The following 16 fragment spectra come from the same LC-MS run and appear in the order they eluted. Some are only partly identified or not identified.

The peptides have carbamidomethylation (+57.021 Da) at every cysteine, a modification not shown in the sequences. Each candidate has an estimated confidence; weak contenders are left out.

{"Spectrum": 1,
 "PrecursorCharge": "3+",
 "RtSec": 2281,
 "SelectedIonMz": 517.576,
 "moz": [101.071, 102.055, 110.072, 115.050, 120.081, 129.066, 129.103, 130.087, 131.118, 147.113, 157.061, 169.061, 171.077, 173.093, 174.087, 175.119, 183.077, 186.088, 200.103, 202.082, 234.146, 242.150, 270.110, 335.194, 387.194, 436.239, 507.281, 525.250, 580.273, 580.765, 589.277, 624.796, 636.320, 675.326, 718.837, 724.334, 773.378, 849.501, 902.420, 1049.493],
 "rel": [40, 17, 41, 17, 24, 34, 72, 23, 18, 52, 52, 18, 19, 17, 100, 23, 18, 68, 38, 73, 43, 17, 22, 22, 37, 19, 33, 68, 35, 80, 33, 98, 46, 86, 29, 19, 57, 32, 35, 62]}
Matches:
#1 NSTAQFEHEATTSK, 0.99
Mods: none
Explained intensity: 78%
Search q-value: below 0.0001
Ions assigned: {"101.071": "immonium Q", "102.055": "immonium E", "110.072": "immonium H", "120.081": "immonium F", "129.103": "y1-H2O", "130.087": "y1-NH3", "147.113": "y1", "173.093": "int(TA)", "174.087": "a2", "200.103": "int(AQ)", "202.082": "b2", "234.146": "y2", "335.194": "y3", "387.194": "y7^2+", "436.239": "y4", "507.281": "y5", "525.250": "y9^2+", "580.273": "y10-H2O^2+", "580.765": "y10-NH3^2+", "589.277": "y10^2+", "624.796": "y11^2+", "636.320": "y6", "675.326": "y12^2+", "718.837": "y13^2+", "773.378": "y7", "902.420": "y8", "1049.493": "y9"}

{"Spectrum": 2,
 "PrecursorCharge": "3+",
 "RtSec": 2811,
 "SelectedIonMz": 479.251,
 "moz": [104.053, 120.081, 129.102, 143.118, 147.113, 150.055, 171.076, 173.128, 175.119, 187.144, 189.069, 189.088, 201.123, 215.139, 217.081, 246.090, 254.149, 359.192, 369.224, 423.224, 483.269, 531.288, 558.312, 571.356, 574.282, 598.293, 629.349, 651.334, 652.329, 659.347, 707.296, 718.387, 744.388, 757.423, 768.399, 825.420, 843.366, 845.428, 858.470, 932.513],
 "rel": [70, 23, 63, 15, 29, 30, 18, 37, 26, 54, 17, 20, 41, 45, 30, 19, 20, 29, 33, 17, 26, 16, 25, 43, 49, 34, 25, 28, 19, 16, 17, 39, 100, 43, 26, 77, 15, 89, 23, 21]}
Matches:
#1 TDTSVTLSDAAAKR, 0.90
Mods: none
Explained intensity: 11%
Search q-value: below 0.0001
Ions assigned: {"175.119": "y1", "189.088": "a2", "217.081": "b2", "659.347": "y13-NH3^2+", "718.387": "y7", "932.513": "y9"}
Looks chimeric with: MGGLDNPPR (2+), giving b2 189.069, b3 246.090, y3 369.224, y4 483.269, y5 598.293, y7 768.399, y8 825.420

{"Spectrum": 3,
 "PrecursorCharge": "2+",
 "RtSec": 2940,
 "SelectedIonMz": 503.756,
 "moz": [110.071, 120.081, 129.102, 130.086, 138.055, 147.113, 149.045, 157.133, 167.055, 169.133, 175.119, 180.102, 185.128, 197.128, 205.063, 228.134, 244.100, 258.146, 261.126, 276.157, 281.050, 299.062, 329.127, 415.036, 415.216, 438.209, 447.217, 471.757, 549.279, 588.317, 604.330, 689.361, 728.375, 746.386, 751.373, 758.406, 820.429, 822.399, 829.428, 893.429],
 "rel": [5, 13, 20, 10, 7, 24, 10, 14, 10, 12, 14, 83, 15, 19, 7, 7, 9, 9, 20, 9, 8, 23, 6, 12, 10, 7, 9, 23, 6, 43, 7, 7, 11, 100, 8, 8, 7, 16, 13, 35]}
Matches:
#1 LM[+15.9949]GTPCALK, 0.99
Mods: oxidation on M2
Explained intensity: 53%
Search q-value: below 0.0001
Ions assigned: {"129.102": "y1-H2O", "130.086": "y1-NH3", "147.113": "y1", "197.128": "b2-CH4SO", "261.126": "b2", "329.127": "int(PCA)", "415.216": "y8-CH4SO^2+", "438.209": "y8-H2O^2+", "447.217": "y8^2+", "471.757": "parent-CH4SO^2+", "588.317": "y5", "689.361": "y6", "728.375": "y7-H2O", "746.386": "y7", "829.428": "y8-CH4SO", "893.429": "y8"}

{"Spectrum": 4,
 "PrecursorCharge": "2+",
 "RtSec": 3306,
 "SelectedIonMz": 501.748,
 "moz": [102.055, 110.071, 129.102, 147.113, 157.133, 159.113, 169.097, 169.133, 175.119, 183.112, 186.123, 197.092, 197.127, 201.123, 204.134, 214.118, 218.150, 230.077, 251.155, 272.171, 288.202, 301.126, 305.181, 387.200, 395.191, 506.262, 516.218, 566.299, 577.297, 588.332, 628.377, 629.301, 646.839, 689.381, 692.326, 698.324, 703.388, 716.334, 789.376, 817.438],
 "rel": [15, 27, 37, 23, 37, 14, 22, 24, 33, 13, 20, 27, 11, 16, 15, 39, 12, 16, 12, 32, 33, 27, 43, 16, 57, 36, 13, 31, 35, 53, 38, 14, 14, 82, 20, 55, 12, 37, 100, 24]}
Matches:
#1 VNPDAPFDK, 0.99
Mods: none
Explained intensity: 33%
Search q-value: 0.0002
Ions assigned: {"129.102": "y1-H2O", "147.113": "y1", "186.123": "a2", "197.092": "b2-NH3", "214.118": "b2", "395.191": "y7^2+", "506.262": "y4", "577.297": "y5", "692.326": "y6", "789.376": "y7"}
Looks chimeric with: YHGGTLSVTSPVTGK (3+), giving y2 204.134, y3 305.181, b5 516.218, y6 588.332, b6 629.301, y7 689.381, b7 716.334

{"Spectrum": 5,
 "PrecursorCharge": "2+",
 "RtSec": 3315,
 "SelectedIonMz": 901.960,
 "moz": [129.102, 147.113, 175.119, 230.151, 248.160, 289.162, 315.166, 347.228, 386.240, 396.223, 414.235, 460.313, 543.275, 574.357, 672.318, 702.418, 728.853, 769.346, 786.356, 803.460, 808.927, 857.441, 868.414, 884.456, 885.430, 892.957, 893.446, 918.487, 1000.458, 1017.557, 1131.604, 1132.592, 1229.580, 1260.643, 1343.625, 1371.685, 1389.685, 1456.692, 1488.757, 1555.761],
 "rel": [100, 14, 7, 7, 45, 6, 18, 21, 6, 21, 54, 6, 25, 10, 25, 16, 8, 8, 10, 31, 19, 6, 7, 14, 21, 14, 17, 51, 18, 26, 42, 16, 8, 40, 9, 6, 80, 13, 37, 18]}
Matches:
#1 GEKVEENVDTGANLVTK, 0.99
Mods: none
Explained intensity: 93%
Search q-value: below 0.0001
Ions assigned: {"129.102": "y1-H2O", "147.113": "y1", "230.151": "y2-H2O", "248.160": "y2", "315.166": "b3", "347.228": "y3", "386.240": "a4", "396.223": "b4-H2O", "414.235": "b4", "460.313": "y4", "543.275": "b5", "574.357": "y5", "672.318": "b6", "702.418": "y7", "728.853": "b14^2+", "786.356": "b7", "803.460": "y8", "808.927": "y15^2+", "857.441": "a8", "868.414": "b8-NH3", "885.430": "b8", "892.957": "parent-H2O^2+", "893.446": "parent-NH3^2+", "918.487": "y9", "1000.458": "b9", "1017.557": "y10", "1131.604": "y11", "1260.643": "y12", "1371.685": "y13-H2O", "1389.685": "y13", "1456.692": "b14", "1488.757": "y14", "1555.761": "b15"}

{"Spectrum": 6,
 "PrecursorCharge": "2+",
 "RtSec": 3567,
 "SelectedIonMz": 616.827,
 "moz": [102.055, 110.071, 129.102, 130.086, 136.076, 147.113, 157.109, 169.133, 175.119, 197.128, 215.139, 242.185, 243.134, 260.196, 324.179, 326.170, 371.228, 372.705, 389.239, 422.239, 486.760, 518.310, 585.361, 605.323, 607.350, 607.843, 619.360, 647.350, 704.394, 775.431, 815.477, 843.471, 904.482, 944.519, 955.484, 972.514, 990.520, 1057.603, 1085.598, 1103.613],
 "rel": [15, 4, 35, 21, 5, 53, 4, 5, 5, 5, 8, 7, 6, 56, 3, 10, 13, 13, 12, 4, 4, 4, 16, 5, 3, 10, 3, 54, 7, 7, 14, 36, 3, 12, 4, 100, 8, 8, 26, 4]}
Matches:
#1 LENTAVETLSR, 0.99
Mods: none
Explained intensity: 28%
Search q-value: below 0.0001
Ions assigned: {"102.055": "immonium E", "157.109": "y1-H2O", "175.119": "y1", "215.139": "a2", "243.134": "b2", "486.760": "y9-H2O^2+", "605.323": "y5", "704.394": "y6", "775.431": "y7", "972.514": "y9-H2O", "990.520": "y9"}
Looks chimeric with: RVVYEPVELK (2+), giving y1 147.113, y2 260.196, y3 389.239, b4 518.310, y5 585.361, b5 647.350, b7 843.471, b9 1085.598

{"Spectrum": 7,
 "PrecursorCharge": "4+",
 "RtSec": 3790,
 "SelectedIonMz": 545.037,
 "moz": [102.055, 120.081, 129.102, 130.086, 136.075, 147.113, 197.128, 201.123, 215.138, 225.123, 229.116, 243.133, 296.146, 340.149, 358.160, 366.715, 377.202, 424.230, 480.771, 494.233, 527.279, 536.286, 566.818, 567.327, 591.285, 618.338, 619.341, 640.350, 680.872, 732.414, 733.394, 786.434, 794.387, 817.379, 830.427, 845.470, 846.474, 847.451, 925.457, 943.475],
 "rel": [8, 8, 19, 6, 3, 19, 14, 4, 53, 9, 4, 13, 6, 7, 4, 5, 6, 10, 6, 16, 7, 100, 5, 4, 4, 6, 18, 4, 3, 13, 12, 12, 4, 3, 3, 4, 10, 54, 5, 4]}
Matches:
#1 VHEAGPPEEVFAKPQTAELK, 0.90
Mods: none
Explained intensity: 22%
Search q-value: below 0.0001
Ions assigned: {"102.055": "immonium E", "120.081": "immonium F", "129.102": "y1-H2O", "130.086": "y1-NH3", "147.113": "y1", "296.146": "b6^2+", "494.233": "b5", "566.818": "y10^2+", "591.285": "b6", "680.872": "y12^2+", "786.434": "y7", "817.379": "b8"}

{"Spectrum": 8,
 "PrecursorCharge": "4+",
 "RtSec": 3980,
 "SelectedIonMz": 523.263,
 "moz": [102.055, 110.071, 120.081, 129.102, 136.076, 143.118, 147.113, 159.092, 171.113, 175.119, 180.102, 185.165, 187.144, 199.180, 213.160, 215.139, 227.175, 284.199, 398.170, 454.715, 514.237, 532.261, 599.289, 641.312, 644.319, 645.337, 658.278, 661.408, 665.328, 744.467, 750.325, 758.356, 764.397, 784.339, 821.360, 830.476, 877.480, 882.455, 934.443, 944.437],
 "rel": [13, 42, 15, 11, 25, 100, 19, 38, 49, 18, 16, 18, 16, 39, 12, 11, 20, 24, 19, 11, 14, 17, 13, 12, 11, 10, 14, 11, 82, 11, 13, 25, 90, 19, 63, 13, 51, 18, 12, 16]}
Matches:
#1 VAGIHASPVENAWNSCLHK, 0.90
Mods: only the fixed ones
Explained intensity: 31%
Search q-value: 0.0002
Ions assigned: {"102.055": "immonium E", "110.071": "immonium H", "129.102": "y1-H2O", "143.118": "a2", "147.113": "y1", "159.092": "immonium W", "171.113": "b2", "644.319": "y5", "758.356": "y6", "944.437": "y7"}

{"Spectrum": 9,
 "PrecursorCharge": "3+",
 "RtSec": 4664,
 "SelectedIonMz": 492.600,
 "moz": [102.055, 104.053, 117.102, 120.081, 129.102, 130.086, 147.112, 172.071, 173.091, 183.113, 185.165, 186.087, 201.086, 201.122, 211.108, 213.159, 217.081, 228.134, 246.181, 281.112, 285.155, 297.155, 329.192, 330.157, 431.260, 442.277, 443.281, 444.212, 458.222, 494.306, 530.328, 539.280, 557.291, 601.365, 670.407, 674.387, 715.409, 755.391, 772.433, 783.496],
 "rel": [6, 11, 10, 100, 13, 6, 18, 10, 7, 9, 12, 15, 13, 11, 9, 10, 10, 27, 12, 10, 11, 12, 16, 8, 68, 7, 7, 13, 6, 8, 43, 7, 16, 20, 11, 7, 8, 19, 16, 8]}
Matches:
#1 VQSELFGNAVGQVK, 0.99
Mods: none
Explained intensity: 71%
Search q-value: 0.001
Ions assigned: {"102.055": "immonium E", "120.081": "immonium F", "129.102": "y1-H2O", "130.086": "y1-NH3", "147.112": "y1", "172.071": "int(GN)", "186.087": "int(NA)", "211.108": "b2-NH3", "217.081": "int(SE)", "228.134": "b2", "246.181": "y2", "285.155": "int(NAV)", "297.155": "b3-H2O", "431.260": "y4", "444.212": "b4", "458.222": "int(QSEL)", "530.328": "y5", "539.280": "b5-H2O", "557.291": "b5", "601.365": "y6", "715.409": "y7", "772.433": "y8"}

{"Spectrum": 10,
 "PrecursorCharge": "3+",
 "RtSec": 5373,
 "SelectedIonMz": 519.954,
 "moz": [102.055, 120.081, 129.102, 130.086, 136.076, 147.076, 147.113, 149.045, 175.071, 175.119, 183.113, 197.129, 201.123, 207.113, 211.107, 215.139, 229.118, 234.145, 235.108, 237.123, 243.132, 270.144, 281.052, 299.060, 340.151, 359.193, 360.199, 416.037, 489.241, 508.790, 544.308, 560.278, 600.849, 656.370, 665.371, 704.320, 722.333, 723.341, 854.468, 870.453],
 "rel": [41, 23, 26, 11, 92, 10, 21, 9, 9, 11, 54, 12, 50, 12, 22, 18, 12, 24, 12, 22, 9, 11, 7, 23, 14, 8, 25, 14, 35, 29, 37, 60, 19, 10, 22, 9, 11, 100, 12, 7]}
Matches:
#1 EVELAGLDRDILSK, 0.90
Mods: none
Explained intensity: 36%
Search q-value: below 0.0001
Ions assigned: {"102.055": "a1", "129.102": "y1-H2O", "130.086": "y1-NH3", "147.113": "y1", "201.123": "a2", "211.107": "b2-H2O", "229.118": "b2", "234.145": "y2", "340.151": "b3-H2O", "508.790": "y9^2+", "544.308": "y10^2+", "600.849": "y11^2+", "656.370": "y12-H2O^2+", "665.371": "y12^2+"}
Looks chimeric with: SSLAFDTLYAEGQR (3+), giving b2 175.071, y1 175.119, b4 359.193, y3 360.199, y4 489.241, y5 560.278, b7 722.333, y6 723.341

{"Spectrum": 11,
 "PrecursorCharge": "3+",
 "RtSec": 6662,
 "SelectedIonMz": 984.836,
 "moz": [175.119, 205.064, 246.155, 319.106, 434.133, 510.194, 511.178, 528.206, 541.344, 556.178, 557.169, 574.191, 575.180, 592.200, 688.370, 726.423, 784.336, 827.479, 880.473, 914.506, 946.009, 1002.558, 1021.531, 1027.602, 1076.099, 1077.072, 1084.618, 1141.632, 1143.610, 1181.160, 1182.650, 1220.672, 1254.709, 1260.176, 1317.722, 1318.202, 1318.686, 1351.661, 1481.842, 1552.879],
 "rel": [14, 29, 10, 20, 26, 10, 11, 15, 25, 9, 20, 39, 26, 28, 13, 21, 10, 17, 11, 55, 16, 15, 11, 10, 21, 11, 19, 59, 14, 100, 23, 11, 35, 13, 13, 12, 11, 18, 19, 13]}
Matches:
#1 M[+15.9949]GNDGTPIFLSNHAGGILGGISTGQPVVAR, 0.99
Mods: oxidation on M1
Explained intensity: 76%
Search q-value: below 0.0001
Ions assigned: {"175.119": "y1", "205.064": "b2", "246.155": "y2", "319.106": "b3", "434.133": "b4", "528.206": "b6-CH4SO", "541.344": "y5", "574.191": "b6-H2O", "575.180": "b6-NH3", "592.200": "b6", "726.423": "y7", "784.336": "b8-H2O", "827.479": "y8", "914.506": "y9", "946.009": "y20^2+", "1002.558": "y21^2+", "1076.099": "y22^2+", "1084.618": "y11", "1141.632": "y12", "1181.160": "y24^2+", "1254.709": "y13", "1260.176": "y26^2+", "1481.842": "y16", "1552.879": "y17"}

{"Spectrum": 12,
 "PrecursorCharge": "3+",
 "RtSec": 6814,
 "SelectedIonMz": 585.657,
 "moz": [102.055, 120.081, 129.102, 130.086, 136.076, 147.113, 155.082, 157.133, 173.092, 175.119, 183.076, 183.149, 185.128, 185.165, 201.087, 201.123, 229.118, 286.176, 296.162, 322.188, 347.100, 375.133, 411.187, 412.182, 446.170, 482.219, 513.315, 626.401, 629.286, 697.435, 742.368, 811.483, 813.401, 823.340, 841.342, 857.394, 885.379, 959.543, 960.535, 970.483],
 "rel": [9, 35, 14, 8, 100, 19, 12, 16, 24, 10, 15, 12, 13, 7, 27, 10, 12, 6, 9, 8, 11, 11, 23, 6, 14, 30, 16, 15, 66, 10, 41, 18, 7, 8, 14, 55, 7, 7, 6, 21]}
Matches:
#1 LGGSAMTAAAINALARPGL, 0.75
#2 LGGSAMTAAALNALARPGL, 0.15
These differ only by I and L, which have the same mass.
Ions assigned (first sequence): {"286.176": "y3", "513.315": "y5", "626.401": "y6", "697.435": "y7", "811.483": "y8", "813.401": "b10-H2O"}
Looks chimeric with: EALDLFCFR (2+), giving y1 175.119, b2 201.087, y2 322.188, y3 482.219, y4 629.286, y5 742.368, y6 857.394, y7 970.483

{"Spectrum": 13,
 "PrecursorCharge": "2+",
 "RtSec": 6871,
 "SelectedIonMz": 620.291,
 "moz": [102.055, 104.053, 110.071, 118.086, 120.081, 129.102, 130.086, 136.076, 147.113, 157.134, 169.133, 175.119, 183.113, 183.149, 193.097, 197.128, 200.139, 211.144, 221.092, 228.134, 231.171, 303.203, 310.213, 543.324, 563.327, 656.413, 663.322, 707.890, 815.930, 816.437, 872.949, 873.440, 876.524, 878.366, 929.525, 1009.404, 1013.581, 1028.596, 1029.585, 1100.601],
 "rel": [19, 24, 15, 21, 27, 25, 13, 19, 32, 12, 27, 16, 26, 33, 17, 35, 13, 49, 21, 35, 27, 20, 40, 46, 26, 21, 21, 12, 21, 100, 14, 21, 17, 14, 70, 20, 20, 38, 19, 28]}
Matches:
#1 GYIENPM[+15.9949]GMLV, 0.85
#2 GYIENPMGM[+15.9949]LV, 0.10
Too few site-determining ions to place the modification firmly.
Mods: oxidation on M7
Explained intensity: 19%
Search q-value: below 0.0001
Ions assigned (first sequence): {"102.055": "immonium E", "104.053": "immonium M", "118.086": "y1", "136.076": "immonium Y", "193.097": "a2", "221.092": "b2", "231.171": "y2", "663.322": "y6", "878.366": "b8", "1009.404": "b9"}
Looks chimeric with: LPVICLPGLTR (2+), giving y1 175.119, b2 211.144, b3 310.213, y5 543.324, y6 656.413, y7 816.437, y8 929.525, y9 1028.596

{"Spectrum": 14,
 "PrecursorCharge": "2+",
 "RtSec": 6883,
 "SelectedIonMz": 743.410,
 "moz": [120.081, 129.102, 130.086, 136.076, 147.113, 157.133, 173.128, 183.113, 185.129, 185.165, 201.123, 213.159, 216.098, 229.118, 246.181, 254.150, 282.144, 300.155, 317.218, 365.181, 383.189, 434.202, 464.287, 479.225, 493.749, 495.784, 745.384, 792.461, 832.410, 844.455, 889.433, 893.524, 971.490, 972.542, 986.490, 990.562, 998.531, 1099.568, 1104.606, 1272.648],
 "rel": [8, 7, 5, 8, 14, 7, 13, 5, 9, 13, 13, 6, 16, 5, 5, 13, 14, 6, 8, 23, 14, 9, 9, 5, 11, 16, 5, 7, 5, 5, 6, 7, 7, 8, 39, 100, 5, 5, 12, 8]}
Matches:
#1 DLLQAGETLGLDLK, 0.60
Ions assigned: {"129.102": "y1-H2O", "130.086": "y1-NH3", "147.113": "y1", "201.123": "a2", "229.118": "b2", "998.531": "b10"}

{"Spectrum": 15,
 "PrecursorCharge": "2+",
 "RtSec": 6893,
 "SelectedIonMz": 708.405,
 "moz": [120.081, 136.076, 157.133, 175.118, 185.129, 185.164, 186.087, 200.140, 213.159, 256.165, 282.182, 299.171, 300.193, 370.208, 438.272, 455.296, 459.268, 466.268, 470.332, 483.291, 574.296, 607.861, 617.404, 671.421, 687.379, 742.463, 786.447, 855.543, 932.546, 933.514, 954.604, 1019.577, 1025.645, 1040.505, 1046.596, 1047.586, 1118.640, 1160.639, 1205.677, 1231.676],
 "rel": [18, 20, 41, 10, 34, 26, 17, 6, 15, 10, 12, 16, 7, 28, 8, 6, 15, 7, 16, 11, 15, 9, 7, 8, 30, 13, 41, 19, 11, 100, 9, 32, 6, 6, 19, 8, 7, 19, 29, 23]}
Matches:
#1 AIANIFVLDNGLR, 0.99
Mods: none
Explained intensity: 68%
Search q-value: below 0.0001
Ions assigned: {"120.081": "immonium F", "157.133": "a2", "175.118": "y1", "185.129": "b2", "185.164": "int(VL-CO)", "186.087": "int(AN)", "213.159": "int(VL)", "256.165": "b3", "299.171": "int(IAN)", "370.208": "b4", "455.296": "a5", "459.268": "y4", "466.268": "b5-NH3", "483.291": "b5", "574.296": "y5", "687.379": "y6", "786.447": "y7", "933.514": "y8", "1046.596": "y9", "1160.639": "y10", "1231.676": "y11"}

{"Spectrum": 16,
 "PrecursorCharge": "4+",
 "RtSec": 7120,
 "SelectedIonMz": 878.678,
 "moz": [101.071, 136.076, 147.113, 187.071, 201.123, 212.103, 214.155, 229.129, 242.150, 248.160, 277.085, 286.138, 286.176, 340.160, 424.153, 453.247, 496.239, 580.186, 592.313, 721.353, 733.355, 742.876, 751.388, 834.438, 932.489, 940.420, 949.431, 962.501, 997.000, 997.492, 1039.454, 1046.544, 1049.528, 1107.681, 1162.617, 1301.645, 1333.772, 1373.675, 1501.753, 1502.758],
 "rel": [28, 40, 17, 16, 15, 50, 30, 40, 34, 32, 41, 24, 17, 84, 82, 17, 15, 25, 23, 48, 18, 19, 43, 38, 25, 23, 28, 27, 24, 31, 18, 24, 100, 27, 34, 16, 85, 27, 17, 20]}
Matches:
#1 QLEAAGYKTDLQYADDDIPNQLSQIENMVTK, 0.90
Mods: none
Explained intensity: 63%
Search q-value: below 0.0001
Ions assigned: {"101.071": "a1", "136.076": "immonium Y", "147.113": "y1", "187.071": "int(AD)", "201.123": "int(LS)", "212.103": "int(PN)", "214.155": "a2", "242.150": "b2", "248.160": "y2", "340.160": "int(PNQ)", "453.247": "int(IPNQ)", "496.239": "b5-NH3", "592.313": "y5", "721.353": "y6", "733.355": "b7", "742.876": "y13-NH3^2+", "751.388": "y13^2+", "834.438": "y7", "940.420": "b17-H2O^2+", "949.431": "b17^2+", "962.501": "b9", "1049.528": "y9", "1162.617": "y10", "1301.645": "b12-NH3", "1501.753": "y13", "1502.758": "y13 isotope"}

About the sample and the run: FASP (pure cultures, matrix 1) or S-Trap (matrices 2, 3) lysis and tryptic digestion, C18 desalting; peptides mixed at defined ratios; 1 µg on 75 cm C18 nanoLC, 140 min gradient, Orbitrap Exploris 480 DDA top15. Proteins were digested with trypsin. Precursors were fragmented using HCD; instrument: Orbitrap Exploris 480.